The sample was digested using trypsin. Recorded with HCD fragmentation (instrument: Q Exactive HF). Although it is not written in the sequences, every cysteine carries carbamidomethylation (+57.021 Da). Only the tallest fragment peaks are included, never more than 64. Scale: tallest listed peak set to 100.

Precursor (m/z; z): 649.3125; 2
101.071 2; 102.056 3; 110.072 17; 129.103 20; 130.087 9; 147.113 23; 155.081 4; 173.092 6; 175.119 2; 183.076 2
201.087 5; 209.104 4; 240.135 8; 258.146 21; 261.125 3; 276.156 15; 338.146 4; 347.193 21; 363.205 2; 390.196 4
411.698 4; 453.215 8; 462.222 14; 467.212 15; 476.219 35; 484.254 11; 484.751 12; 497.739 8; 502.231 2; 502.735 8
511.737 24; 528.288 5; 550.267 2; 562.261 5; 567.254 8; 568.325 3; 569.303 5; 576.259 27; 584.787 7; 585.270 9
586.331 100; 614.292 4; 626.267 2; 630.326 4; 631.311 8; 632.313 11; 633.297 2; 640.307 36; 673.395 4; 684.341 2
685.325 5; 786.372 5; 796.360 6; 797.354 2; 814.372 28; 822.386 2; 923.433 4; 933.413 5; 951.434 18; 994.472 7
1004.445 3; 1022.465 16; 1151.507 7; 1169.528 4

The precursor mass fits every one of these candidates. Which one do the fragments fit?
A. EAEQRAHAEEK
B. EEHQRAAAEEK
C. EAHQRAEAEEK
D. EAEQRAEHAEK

It is D, EAEQRAEHAEK. Matched b and y ions stand at 14 for A, 9 for B, 11 for C and 16 for D.

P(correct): 99%
Interpreted peaks: 101.07 = Q immonium | 102.06 = a1+ | 110.07 = H immonium | 129.10 = y1-H2O+ | 130.09 = y1-NH3+ | 147.11 = y1+ | 173.09 = a2+ | 183.08 = b2-H2O+ | 201.09 = b2+ | 209.10 = int. HA | 258.15 = y2-H2O+ | 276.16 = y2+ | 338.15 = int. AEH | 347.19 = y3+ | 467.21 = b8-H2O++ | 476.22 = b8++ | 484.25 = y4+ | 484.75 = y8++ | 502.74 = b9-H2O++ | 511.74 = b9++ | 567.25 = b10-H2O++ | 576.26 = b10++ | 584.79 = y10++ | 614.29 = b5+ | 640.31 = prec-H2O++ | 685.33 = b6+ | 786.37 = a7+ | 796.36 = b7-H2O+ | 814.37 = b7+ | 923.43 = a8+ | 933.41 = b8-H2O+ | 951.43 = b8+ | 994.47 = a9+ | 1022.47 = b9+ | 1151.51 = b10+